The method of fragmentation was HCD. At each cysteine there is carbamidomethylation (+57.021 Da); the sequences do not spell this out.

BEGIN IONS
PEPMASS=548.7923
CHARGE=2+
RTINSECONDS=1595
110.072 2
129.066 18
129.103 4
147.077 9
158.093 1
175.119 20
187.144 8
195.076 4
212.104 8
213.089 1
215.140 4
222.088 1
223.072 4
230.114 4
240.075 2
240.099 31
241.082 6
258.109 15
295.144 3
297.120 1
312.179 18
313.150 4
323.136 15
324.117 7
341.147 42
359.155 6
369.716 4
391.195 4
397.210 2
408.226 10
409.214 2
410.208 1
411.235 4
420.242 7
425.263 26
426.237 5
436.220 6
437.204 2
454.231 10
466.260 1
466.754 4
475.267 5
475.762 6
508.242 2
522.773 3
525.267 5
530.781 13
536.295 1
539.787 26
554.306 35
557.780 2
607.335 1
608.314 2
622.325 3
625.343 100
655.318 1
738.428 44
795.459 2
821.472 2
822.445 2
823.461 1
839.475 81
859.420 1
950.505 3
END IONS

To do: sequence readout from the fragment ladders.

The precursor at m/z 548.7923, charge 2+, has a neutral mass of 1095.570 Da.

The y series goes from the C-terminus, and its starting value is water plus a proton (19.018):
y1 175.119: +156.101 = R
y2 312.179: +137.060 = H
y3 425.263: +113.084 = L/I
y4 554.306: +129.043 = E
y5 625.343: +71.037 = A
y6 738.428: +113.085 = L/I
y7 839.475: +101.047 = T
Last y ion to MH+: 257.10 = a gap that fits A + W, or C(+57.02) + P, or E + Q (order open)

The b series is read from the N-terminus and starts from a proton (1.007):
b2 258.109: +257.102 = a gap that fits A + W, or C(+57.02) + P, or E + Q (order open)
b3 359.155: +101.046 = T

Reading, N- to C-terminus: [gap 257.102]TLAELHR (unresolved stretches are given as masses). L stands for leucine or isoleucine, which have the same mass.

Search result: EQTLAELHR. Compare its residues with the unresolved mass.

Gap 257.102 -> EQ (257.101)
Peptide mass: 1095.567 Da (calculated).

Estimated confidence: 0.99
Fragment matches:
110.07 imm H
158.09 y1-17
175.12 y1
187.14 int TL-28
215.14 int TL
230.11 a2
240.10 b2-18
241.08 b2-17
258.11 b2
312.18 y2
341.15 b3-18
359.16 b3
369.72 y6(2+)
411.24 y7-18(2+)
420.24 y7(2+)
425.26 y3
454.23 b4-18
475.27 y8-18(2+)
475.76 y8-17(2+)
525.27 b5-18
536.30 y4-18
539.79 p-18(2+)
554.31 y4
607.34 y5-18
608.31 y5-17
625.34 y5
738.43 y6
821.47 y7-18
822.45 y7-17
839.48 y7
950.51 y8-17